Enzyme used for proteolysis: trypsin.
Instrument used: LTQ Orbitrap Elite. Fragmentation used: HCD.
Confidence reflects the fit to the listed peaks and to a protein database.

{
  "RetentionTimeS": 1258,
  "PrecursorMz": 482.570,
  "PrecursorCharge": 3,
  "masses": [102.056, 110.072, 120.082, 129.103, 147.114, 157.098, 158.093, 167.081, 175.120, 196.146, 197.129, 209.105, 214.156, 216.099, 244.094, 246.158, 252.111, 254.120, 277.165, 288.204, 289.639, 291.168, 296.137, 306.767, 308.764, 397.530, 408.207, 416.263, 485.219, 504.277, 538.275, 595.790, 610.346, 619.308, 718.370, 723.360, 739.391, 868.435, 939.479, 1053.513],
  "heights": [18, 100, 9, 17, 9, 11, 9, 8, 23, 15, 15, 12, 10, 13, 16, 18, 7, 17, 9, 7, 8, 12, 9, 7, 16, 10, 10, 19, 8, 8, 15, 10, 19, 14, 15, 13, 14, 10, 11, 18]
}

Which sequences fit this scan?
* PSAHNAEEGHQLR: confident

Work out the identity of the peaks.
immonium E (102.056), immonium H (110.072), a2 (157.098), y1-NH3 (158.093), b2-H2O (167.081), y1 (175.120), AH internal (209.105), HN internal (252.111), b5 2+ (254.120), y4 2+ (277.165), y2 (288.204), b6 2+ (289.639), SAH internal (296.137), y10 3+ (397.530), y3 (416.263), y10 2+ (595.790), y5 (610.346), y6 (739.391), y7 (868.435), y9 (1053.513)